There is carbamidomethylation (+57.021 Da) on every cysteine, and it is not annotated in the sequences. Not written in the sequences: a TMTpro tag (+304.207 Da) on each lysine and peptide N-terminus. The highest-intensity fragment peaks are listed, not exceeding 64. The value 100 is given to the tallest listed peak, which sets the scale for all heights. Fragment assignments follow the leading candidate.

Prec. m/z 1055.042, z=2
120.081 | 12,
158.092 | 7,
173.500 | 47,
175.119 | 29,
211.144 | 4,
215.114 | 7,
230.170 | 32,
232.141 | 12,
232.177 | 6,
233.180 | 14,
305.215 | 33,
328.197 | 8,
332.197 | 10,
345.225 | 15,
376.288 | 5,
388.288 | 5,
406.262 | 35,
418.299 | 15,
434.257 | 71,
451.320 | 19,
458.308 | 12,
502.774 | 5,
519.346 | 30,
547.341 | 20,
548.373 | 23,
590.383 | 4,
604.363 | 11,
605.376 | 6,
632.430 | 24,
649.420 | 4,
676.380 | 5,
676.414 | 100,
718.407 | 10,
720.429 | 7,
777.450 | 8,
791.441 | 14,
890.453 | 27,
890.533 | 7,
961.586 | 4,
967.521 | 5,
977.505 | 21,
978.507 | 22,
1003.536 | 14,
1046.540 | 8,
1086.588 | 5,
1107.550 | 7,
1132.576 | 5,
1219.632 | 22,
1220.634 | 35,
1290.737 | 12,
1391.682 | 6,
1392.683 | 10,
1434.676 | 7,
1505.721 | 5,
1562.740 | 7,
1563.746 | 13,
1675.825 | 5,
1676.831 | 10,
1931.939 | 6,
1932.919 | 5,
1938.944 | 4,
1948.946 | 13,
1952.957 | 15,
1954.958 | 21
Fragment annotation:
m/z 676.41: y6
m/z 434.26: b1
m/z 406.26: a1
m/z 305.22: whole tag
m/z 519.35: a2
m/z 175.12: y1
m/z 890.45: b6
m/z 978.51: y9 isotope
m/z 1219.63: y11
m/z 977.51: y9
m/z 547.34: b2
m/z 345.23: y3
m/z 791.44: y7
m/z 1003.54: b7
m/z 458.31: y4
m/z 232.14: y2
m/z 120.08: immonium F
m/z 604.36: b3
m/z 332.20: internal AFL
m/z 718.41: b4
m/z 1676.83: y16 isotope
m/z 328.20: y3-NH3
m/z 158.09: y1-NH3
m/z 215.11: y2-NH3
m/z 1562.74: y15
m/z 605.38: y5
m/z 1391.68: y13
m/z 1675.83: y16
m/z 1132.58: b8
m/z 1505.72: y14
Top hit: ELGNGDIEGEDAFLLGR
Est. probability: 99%
Mods: only the fixed ones
Elemental formula: C85[13C]7H146N22[15N]2O32
Theoretical neutral mass: 2108.0711 Da
Cleavages seen: 14 of 16
Species: Rattus norvegicus
Measured neutral mass: 2108.069 Da
Order not shown by the fragments: G5-D6, G9-E10

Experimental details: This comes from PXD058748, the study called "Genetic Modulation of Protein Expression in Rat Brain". Sampled organism(s): Rattus norvegicus. The proteins had been digested by trypsin. Spectra from Orbitrap Fusion, fragmentation method HCD.